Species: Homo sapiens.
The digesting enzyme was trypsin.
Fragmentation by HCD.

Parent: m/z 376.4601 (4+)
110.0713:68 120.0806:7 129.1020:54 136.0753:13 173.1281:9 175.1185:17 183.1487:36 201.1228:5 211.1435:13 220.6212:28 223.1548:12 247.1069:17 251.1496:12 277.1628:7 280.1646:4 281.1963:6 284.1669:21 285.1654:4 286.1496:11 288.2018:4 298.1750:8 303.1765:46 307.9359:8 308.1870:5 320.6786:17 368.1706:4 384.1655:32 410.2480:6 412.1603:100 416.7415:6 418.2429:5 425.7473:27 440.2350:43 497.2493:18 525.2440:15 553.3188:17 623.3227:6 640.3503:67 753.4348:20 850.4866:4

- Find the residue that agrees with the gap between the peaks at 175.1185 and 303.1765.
  The match is glutamine (Q): gap 128.0580, residue mass 128.0586.

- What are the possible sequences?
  {"[-17.0265]-QYHIKPLSLHQR": 0.99}

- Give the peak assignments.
  175.12 y1, 303.18 y2, 440.24 y3, 220.62 y3(2+), 553.32 y4, 277.16 y4(2+), 640.35 y5, 320.68 y5(2+), 753.43 y6, 850.49 y7, 425.75 y7(2+), 284.17 y7(3+), 410.25 y10(3+), 307.94 y10(4+), 412.16 b3, 525.24 b4, 285.17 y2-H2O, 286.15 y2-NH3, 623.32 y5-NH3, 416.74 y7-H2O(2+), 247.11 a2, 384.17 a3, 497.25 a4, 173.13 internal LS-CO, 183.15 internal PL-CO, 201.12 internal LS, 211.14 internal PL, 223.15 internal HI-CO, 251.15 internal HI, 280.16 internal PLS-H2O, 298.18 internal PLS, 110.07 imm. H, 136.08 imm. Y, 308.19 y10(4+)+i